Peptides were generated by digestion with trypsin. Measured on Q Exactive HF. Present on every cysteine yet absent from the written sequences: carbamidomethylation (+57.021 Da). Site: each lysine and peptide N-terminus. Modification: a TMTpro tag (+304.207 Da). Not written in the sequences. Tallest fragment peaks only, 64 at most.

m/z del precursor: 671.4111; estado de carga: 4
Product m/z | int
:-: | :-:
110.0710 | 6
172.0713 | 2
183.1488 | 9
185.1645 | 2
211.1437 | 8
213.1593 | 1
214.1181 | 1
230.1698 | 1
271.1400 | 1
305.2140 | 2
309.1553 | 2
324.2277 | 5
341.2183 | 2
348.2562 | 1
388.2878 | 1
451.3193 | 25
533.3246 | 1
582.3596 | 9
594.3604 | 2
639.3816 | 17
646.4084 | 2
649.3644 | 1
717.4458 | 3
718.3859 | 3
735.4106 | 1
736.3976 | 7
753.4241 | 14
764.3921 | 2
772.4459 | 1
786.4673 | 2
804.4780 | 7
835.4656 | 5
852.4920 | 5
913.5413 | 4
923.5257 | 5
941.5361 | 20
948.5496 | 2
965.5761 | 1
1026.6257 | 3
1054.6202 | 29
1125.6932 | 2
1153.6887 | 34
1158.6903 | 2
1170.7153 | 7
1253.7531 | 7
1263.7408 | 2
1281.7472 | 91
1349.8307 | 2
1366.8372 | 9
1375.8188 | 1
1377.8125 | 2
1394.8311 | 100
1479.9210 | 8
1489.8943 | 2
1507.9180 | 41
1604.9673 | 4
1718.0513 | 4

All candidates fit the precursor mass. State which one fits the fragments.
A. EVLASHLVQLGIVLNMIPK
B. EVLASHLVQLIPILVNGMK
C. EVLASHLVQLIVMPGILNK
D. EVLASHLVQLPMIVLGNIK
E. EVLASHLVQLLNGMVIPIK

Choose B, EVLASHLVQLIPILVNGMK. Matched b and y ions stand at 10 for A, 18 for B, 11 for C, 10 for D and 11 for E.

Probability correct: 99%
Peak assignments:
m/z 110.0710: immonium H
m/z 172.0713: internal-NG
m/z 183.1488: internal-IP-CO
m/z 185.1645: internal-VL-CO
m/z 211.1437: internal-IP
m/z 213.1593: internal-VL
m/z 214.1181: internal-VN
m/z 271.1400: internal-VNG
m/z 305.2140: cleaved tag
m/z 324.2277: internal-LIP
m/z 341.2183: internal-LVQ
m/z 451.3193: y1
m/z 533.3246: b2
m/z 582.3596: y2
m/z 594.3604: internal-PILVNG
m/z 639.3816: y3
m/z 646.4084: b3
m/z 717.4458: b4
m/z 735.4106: y4-H2O
m/z 736.3976: y4-NH3
m/z 753.4241: y4
m/z 786.4673: b5-H2O
m/z 804.4780: b5
m/z 835.4656: y5-NH3
m/z 852.4920: y5
m/z 913.5413: a6
m/z 923.5257: b6-H2O
m/z 941.5361: b6
m/z 948.5496: y6-NH3
m/z 965.5761: y6
m/z 1026.6257: a7
m/z 1054.6202: b7
m/z 1125.6932: a8
m/z 1153.6887: b8
m/z 1158.6903: y8-NH3
m/z 1253.7531: a9
m/z 1263.7408: b9-H2O
m/z 1281.7472: b9
m/z 1366.8372: a10
m/z 1377.8125: b10-NH3
m/z 1394.8311: b10
m/z 1479.9210: a11
m/z 1489.8943: b11-H2O
m/z 1507.9180: b11
m/z 1604.9673: b12
m/z 1718.0513: b13